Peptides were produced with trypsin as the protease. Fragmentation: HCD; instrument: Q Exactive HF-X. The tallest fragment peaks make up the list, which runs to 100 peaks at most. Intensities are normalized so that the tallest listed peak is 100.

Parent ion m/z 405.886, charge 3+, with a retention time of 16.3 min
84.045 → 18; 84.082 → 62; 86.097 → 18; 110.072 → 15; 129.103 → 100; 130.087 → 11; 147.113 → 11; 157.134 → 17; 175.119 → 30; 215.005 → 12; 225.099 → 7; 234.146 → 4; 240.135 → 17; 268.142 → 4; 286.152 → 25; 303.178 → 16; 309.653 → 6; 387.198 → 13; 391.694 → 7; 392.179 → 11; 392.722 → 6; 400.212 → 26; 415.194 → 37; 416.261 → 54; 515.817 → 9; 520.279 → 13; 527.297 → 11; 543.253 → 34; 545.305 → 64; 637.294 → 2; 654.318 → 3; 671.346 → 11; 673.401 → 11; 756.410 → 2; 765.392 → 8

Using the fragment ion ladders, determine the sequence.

Precursor m/z 405.886 at 3+ works out to 1214.636 Da neutral mass.

Here is the y series, read from the C-terminus and starting from water plus a proton (19.018):
y1 175.119: +156.101 = R
y2 303.178: +128.059 = Q
y3 416.261: +113.083 = L/I
y4 545.305: +129.044 = E
y5 673.401: +128.096 = K
Step from the final y ion to the whole peptide (MH+): 542.24 = a gap (residues unknown)

b-ion ladder, read starting at the N-terminus, from a single proton (1.007):
b2 286.152: +285.145 = perhaps E + R, or V + W (order unknown)
b3 415.194: +129.042 = E
b4 543.253: +128.059 = Q
b5 671.346: +128.093 = K

From these steps alone: [gap 285.145]EQKELQR. I and L are not distinguished.

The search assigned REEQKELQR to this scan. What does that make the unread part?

Gap 285.145 -> RE (285.144)
The peptide's calculated mass is 1214.637 Da.

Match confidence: near certain
Identified fragments: 84.05 -> immonium E-H2O, 84.08 -> immonium K-NH3, 86.10 -> immonium L/I, 175.12 -> y1, 268.14 -> b2-H2O, 286.15 -> b2, 303.18 -> y2, 387.20 -> a3, 391.69 -> b6-H2O^2, 392.72 -> y6-NH3^2, 400.21 -> precursor-NH3^3, 415.19 -> b3, 416.26 -> y3, 527.30 -> y4-H2O, 543.25 -> b4, 545.31 -> y4, 654.32 -> b5-NH3, 671.35 -> b5, 673.40 -> y5